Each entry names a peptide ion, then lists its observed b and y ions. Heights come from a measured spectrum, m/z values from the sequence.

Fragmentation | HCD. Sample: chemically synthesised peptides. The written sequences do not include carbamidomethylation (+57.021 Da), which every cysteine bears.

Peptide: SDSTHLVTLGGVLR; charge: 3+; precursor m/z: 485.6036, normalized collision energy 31
175.119: 70 [y1]
194.139: 10 [y3^2+]
203.066: 100 [b2]
288.203: 100 [y2]
307.703: 30 [y6^2+]
321.148: 10 [b6^2+]
387.271: 40 [y3]
421.206: 30 [b8^2+]
444.293: 190 [y4]
501.314: 999 [y5]
528.205: 90 [b5]
532.832: 50 [y10^2+]
614.398: 190 [y6]
626.872: 40 [y12^2+]
641.289: 170 [b6]
684.386: 30 [y13^2+]
715.446: 200 [y7]
740.357: 120 [b7]
814.515: 100 [y8]
841.405: 120 [b8]
927.599: 50 [y9]

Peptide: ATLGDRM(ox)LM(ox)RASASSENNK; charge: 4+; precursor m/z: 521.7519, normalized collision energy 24
173.092: 140 [b2]
504.241: 30 [y4]
542.928: 10 [y14^3+]
581.270: 30 [y15^3+]
591.273: 20 [y5]
600.277: 440 [y16^3+]
637.972: 999 [y17^3+]
671.654: 170 [y18^3+]
703.848: 10 [b13^2+]

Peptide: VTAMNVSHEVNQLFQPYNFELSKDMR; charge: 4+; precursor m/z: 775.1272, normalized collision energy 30
175.119: 80 [y1]
201.123: 330 [b2]
272.160: 50 [b3]
306.159: 649 [y2]
403.201: 10 [b4]
421.186: 70 [y3]
467.227: 20 [y11^3+]
485.227: 60 [b9^2+]
513.258: 20 [y8^2+]
534.761: 10 [b10^2+]
549.281: 40 [y4]
570.279: 80 [y9^2+]
591.782: 100 [b11^2+]
616.312: 10 [b6]
636.313: 110 [y5]
639.317: 10 [y15^3+]
651.811: 60 [y10^2+]
655.812: 210 [b12^2+]
700.337: 999 [y11^2+]
712.354: 80 [b13^2+]
749.397: 120 [y6]
764.367: 140 [y12^2+]
837.901: 200 [y13^2+]
840.403: 20 [b8]
878.440: 100 [y7]
894.443: 120 [y14^2+]
958.472: 20 [y15^2+]
966.462: 50 [y24^3+]
969.446: 110 [b9]
1015.494: 50 [y16^2+]
1025.508: 140 [y8]
1068.514: 130 [b10]
1110.531: 60 [b19^2+]
1139.551: 130 [y9]
1182.557: 90 [b11]
1302.615: 50 [y10]
1310.616: 60 [b12]
1399.667: 410 [y11]
1499.713: 30 [y25^2+]

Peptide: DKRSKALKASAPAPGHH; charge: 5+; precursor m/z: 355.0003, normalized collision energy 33
147.071: 10 [y2^2+]
156.077: 999 [y1]
200.619: 20 [b3^2+]
224.109: 480 [y4^2+]
293.136: 160 [y2]
308.154: 30 [y6^2+]
308.182: 130 [b5^2+]
309.863: 10 [b8^3+]
333.542: 90 [b9^3+]
343.701: 70 [b6^2+]
350.157: 330 [y3]
362.552: 80 [b10^3+]
386.231: 350 [b11^3+]
400.243: 110 [b7^2+]
418.582: 140 [b12^3+]
447.210: 659 [y4]
464.290: 200 [b8^2+]
499.809: 500 [b9^2+]
518.247: 50 [y5]
543.325: 160 [b10^2+]
578.844: 380 [b11^2+]
686.394: 70 [b6]
799.478: 50 [b7]
927.573: 20 [b8]

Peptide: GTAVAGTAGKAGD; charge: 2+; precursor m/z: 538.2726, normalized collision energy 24
134.045: 60 [y1]
159.076: 40 [b2]
191.066: 100 [y2]
230.114: 130 [b3]
262.103: 70 [y3]
329.182: 440 [b4]
390.198: 30 [y4]
400.219: 380 [b5]
423.719: 70 [y10^2+]
443.243: 20 [b11^2+]
447.220: 300 [y5]
457.241: 70 [b6]
459.238: 90 [y11^2+]
471.754: 50 [b12^2+]
518.257: 230 [y6]
558.288: 50 [b7]
619.305: 200 [y7]
629.325: 70 [b8]
676.326: 999 [y8]
686.347: 20 [b9]
747.363: 999 [y9]
814.442: 50 [b10]
846.432: 140 [y10]
885.479: 70 [b11]
917.469: 50 [y11]
942.500: 30 [b12]

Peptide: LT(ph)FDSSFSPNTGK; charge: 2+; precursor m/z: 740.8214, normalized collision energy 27
147.113: 100 [y1]
204.134: 210 [y2]
295.105: 270 [b2]
305.182: 130 [y3]
419.225: 50 [y4]
516.278: 999 [y5]
557.201: 60 [b4]
593.772: 80 [y11^2+]
603.310: 879 [y6]
750.378: 709 [y7]
837.410: 699 [y8]
924.442: 879 [y9]
1039.469: 929 [y10]
1186.537: 719 [y11]
1367.552: 50 [y12]

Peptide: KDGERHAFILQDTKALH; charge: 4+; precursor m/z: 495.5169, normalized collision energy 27
156.077: 400 [y1]
234.650: 54 [y4^2+]
244.129: 127 [b2]
269.161: 36 [y2]
285.174: 999 [y5^2+]
293.651: 18 [b5^2+]
340.198: 182 [y3]
342.687: 36 [y6^2+]
362.180: 36 [b6^2+]
397.699: 54 [b7^2+]
406.717: 73 [y7^2+]
463.259: 109 [y8^2+]
465.258: 18 [y12^3+]
468.293: 127 [y4]
471.233: 218 [b8^2+]
517.291: 36 [y13^3+]
527.775: 363 [b9^2+]
569.341: 109 [y5]
570.969: 36 [b15^3+]
579.313: 236 [y15^3+]
584.317: 309 [b10^2+]
586.294: 36 [b5]
593.335: 54 [y10^2+]
608.664: 73 [b16^3+]
617.655: 654 [y16^3+]
628.854: 54 [y11^2+]
648.346: 54 [b11^2+]
684.367: 200 [y6]
705.860: 436 [b12^2+]
756.384: 54 [b13^2+]
812.426: 91 [y7]
925.510: 54 [y8]

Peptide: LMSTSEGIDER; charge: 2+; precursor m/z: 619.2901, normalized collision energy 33
175.119: 110 [y1]
245.132: 230 [b2]
304.162: 470 [y2]
332.164: 50 [b3]
419.188: 70 [y3]
532.273: 20 [y4]
589.294: 290 [y5]
718.337: 150 [y6]
805.369: 330 [y7]
906.416: 210 [y8]
993.448: 999 [y9]
1124.489: 120 [y10]

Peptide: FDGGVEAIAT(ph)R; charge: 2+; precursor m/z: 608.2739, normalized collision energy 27
175.119: 150 [y1]
263.103: 679 [b2]
320.124: 190 [b3]
377.146: 340 [b4]
427.170: 200 [y3]
476.214: 280 [b5]
477.226: 60 [y9^2+]
540.254: 300 [y4]
605.257: 80 [b6]
611.291: 539 [y5]
676.294: 160 [b7]
740.334: 999 [y6]
789.378: 90 [b8]
839.402: 240 [y7]
896.424: 160 [y8]
953.445: 859 [y9]
1068.472: 330 [y10]

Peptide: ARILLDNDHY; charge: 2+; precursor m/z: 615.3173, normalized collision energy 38
182.081: 20 [y1]
228.146: 100 [b2]
319.140: 270 [y2]
341.230: 40 [b3]
434.167: 30 [y3]
454.314: 130 [b4]
456.251: 20 [b8^2+]
524.780: 100 [b9^2+]
548.210: 40 [y4]
567.398: 120 [b5]
663.237: 30 [y5]
682.425: 490 [b6]
776.321: 40 [y6]
796.468: 140 [b7]
889.405: 20 [y7]
911.495: 999 [b8]
1002.489: 20 [y8]
1048.553: 10 [b9]

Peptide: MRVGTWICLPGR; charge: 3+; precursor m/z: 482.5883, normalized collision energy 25
165.100: 50 [y3^2+]
175.119: 30 [y1]
221.642: 20 [y4^2+]
232.140: 10 [y2]
288.149: 20 [b2]
301.658: 110 [y5^2+]
329.193: 539 [y3]
358.200: 70 [y6^2+]
366.187: 90 [b6^2+]
422.729: 40 [b7^2+]
442.277: 280 [y4]
502.744: 40 [b8^2+]
545.286: 80 [b5]
602.308: 999 [y5]
715.392: 170 [y6]
731.366: 629 [b6]
844.450: 200 [b7]
1004.480: 60 [b8]
1117.565: 20 [b9]